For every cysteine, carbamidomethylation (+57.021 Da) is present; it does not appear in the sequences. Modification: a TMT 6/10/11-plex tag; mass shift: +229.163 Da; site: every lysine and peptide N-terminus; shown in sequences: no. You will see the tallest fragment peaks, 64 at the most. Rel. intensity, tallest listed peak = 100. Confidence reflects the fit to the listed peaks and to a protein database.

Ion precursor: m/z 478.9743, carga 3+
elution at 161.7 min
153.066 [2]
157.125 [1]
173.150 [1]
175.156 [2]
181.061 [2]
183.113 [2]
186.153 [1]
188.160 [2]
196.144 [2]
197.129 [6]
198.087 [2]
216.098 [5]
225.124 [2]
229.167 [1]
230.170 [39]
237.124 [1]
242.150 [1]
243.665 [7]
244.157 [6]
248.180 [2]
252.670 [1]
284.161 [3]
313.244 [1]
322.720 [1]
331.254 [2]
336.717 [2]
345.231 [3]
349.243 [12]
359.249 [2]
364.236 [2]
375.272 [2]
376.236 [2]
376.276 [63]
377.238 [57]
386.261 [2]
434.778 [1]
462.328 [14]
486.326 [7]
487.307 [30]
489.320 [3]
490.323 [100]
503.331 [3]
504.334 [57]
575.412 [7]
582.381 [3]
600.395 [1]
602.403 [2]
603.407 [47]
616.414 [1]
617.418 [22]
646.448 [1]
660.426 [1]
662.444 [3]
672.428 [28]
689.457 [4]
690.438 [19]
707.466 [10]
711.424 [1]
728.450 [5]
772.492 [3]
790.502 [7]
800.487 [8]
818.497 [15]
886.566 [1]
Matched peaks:
376.276 y1+
504.334 y2+
252.670 y2++
617.418 y3+
377.238 b1+
490.323 b2+
603.407 b3+
690.438 b4+
818.497 b5+
359.249 y1-NH3+
486.326 y2-H2O+
487.307 y2-NH3+
244.157 y2-NH3++
600.395 y3-NH3+
728.450 y4-NH3+
672.428 b4-H2O+
800.487 b5-H2O+
349.243 a1+
462.328 a2+
575.412 a3+
662.444 a4+
790.502 a5+
198.087 SQ-H2O internal
216.098 SQ internal
242.150 QL internal
230.170 tag ion
Matches:
- FLLSQLQK (prob. 0.99)
Modifications: only the fixed ones
Calculated monoisotopic mass: 1433.9012 Da
Matched intensity: 87%
Backbone bonds with an ion: 7 of 7
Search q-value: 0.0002
Source protein: 2'-5'-oligoadenylate synthase 2 (OAS2, P29728)
Species: Homo sapiens
Observed mass: 1433.901 Da

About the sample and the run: Species: Homo sapiens. Conditions of this sample: material: lung tissue; clinical group: never-smoker lung adenocarcinoma without EGFR or ALK alteration; extract: tryptic peptides, high-pH reversed-phase fraction, global proteome; fraction: 13. Protein digestion was performed with trypsin. The measurements used Q Exactive as the mass spectrometer and HCD for fragmentation.